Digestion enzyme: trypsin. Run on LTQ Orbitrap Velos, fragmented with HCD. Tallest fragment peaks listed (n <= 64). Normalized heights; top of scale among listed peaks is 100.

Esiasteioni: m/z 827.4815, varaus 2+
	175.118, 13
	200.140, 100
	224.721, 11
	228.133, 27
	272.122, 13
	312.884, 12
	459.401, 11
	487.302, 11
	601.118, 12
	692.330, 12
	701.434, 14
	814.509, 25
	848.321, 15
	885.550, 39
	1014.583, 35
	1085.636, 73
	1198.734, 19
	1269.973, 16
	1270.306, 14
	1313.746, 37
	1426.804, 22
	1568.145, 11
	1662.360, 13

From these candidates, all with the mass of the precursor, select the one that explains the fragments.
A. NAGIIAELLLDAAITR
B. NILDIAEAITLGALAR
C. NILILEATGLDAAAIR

Option B. Matched b and y ions stand at 1 for A, 11 for B and 4 for C.

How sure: 99%
Peak assignments: 200.14: a2; 1085.64: y11; 885.55: y9; 1313.75: y13; 1014.58: y10; 228.13: b2; 814.51: y8; 1426.80: y14; 1198.73: y12; 701.43: y7; 175.12: y1; 272.12: internal AEA; 487.30: y5